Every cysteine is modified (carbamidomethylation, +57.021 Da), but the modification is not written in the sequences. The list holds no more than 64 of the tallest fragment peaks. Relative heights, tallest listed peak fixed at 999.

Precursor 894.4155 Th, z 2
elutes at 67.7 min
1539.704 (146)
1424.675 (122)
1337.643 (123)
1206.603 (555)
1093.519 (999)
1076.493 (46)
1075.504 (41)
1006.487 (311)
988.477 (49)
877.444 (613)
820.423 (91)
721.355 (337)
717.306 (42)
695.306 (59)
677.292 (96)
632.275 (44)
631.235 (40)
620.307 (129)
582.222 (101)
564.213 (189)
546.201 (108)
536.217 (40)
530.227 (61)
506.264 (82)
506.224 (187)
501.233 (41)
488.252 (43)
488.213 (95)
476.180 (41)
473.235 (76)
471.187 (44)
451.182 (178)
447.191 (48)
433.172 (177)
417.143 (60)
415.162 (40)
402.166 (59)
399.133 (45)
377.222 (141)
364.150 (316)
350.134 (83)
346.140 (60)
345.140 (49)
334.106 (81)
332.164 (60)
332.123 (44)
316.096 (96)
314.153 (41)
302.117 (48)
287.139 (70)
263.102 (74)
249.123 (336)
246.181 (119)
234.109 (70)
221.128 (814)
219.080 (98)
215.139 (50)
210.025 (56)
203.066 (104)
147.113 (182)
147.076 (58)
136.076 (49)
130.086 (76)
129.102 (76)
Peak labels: y1 147.11, y2 246.18, y3 377.22, y4 506.26, y5 620.31, y6 721.36, y7 820.42, y8 877.44, y9 1006.49, y10 1093.52, y11 1206.60, y12 1337.64, y13 1424.68, y14 1539.70, b2 249.12, b3 364.15, b4 451.18, b5 582.22, b6 695.31, y1-H2O 129.10, y1-NH3 130.09, y4-H2O 488.25, y9-H2O 988.48, y10-H2O 1075.50, y10-NH3 1076.49, b3-H2O 346.14, b4-H2O 433.17, b5-H2O 564.21, b6-H2O 677.29, a2 221.13, int. DS 203.07, int. SM 219.08, int. FD 263.10, int. SML-H2O 314.15, int. DSM-H2O 316.10, int. FDS-H2O 332.12, int. SML 332.16, int. DSM 334.11, int. TNE 345.14, int. FDS 350.13, int. DSML 447.19, int. TNEM 476.18
Suggested sequence: TFDSMLSEGVTNEMVK
Estimated confidence: confident, 99%
Mods: none
Chemical formula: C75H122N18O28S2
Precursor mass error: +2.6 ppm
Share of listed intensity explained: 84%
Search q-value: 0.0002
Species: Porites lobata
Stretches of unproven order: T1-F2

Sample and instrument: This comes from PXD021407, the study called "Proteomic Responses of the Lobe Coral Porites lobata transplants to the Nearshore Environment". Sample species: Porites lobata. Proteins were subjected to digestion with trypsin. Acquired on Q Exactive with HCD.